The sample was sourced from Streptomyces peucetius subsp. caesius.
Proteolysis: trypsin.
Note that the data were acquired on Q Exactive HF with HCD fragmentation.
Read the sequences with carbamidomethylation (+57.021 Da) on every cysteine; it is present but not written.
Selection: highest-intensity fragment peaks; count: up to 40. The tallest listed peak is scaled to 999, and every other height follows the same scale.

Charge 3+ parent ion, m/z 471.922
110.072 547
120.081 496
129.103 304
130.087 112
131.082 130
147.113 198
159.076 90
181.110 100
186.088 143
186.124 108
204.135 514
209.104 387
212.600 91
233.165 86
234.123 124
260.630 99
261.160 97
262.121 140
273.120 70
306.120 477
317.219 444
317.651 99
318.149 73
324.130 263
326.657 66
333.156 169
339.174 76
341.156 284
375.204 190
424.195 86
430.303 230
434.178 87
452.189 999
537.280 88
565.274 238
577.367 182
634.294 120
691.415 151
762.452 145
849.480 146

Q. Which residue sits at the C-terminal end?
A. K, that is, lysine.

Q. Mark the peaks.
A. b4 = 452.19, immonium H = 110.07, y2 = 204.14, immonium F = 120.08, b3-H2O = 306.12, y3 = 317.22, b2 = 209.10, y1-H2O = 129.10, b3 = 324.13, b5 = 565.27, y4 = 430.30, y1 = 147.11, internal-NFL = 375.20, y5 = 577.37, internal-ANF = 333.16, y6 = 691.42, y8 = 849.48, y7 = 762.45, internal-AN = 186.09, internal-NF = 262.12, internal-SA-CO = 131.08, internal-NF-CO = 234.12, b6-H2O = 634.29, y1-NH3 = 130.09, y2-H2O = 186.12, a2 = 181.11, b6-H2O++ = 317.65, internal-FL = 261.16, internal-SA = 159.08, a5 = 537.28, b4-H2O = 434.18, a4 = 424.20, internal-FL-CO = 233.17, internal-SAN = 273.12, b6++ = 326.66

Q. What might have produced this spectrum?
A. HADQLSANFLLGK
Certainty: 0.99

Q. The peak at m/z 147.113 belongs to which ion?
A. m/z 147.113 is labelled y1, which refers to the last residue (K), charge 1+.

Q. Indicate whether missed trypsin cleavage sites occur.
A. None were missed.

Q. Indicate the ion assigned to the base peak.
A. Peak at m/z 452.189, assigned b4: the first 4 residues (HADQ), charge 1+.